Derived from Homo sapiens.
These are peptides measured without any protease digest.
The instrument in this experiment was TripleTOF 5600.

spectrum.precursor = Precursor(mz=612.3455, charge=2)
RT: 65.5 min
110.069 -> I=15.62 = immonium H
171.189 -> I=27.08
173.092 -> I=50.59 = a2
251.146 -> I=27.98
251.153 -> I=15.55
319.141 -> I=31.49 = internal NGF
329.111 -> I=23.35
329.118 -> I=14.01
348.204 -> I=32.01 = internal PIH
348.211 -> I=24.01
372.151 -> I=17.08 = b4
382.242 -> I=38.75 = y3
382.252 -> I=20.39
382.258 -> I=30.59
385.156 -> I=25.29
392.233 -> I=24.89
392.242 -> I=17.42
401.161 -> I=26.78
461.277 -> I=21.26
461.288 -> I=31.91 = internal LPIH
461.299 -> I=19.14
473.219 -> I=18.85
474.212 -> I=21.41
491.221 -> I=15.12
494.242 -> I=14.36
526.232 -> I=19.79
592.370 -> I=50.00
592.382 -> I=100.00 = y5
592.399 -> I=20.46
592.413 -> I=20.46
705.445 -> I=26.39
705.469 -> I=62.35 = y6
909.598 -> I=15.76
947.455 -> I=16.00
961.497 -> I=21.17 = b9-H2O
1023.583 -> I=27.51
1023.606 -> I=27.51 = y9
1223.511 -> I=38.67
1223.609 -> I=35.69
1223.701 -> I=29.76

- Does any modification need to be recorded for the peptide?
  No.

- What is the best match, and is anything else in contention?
  AENGFLPIHLL (0.99)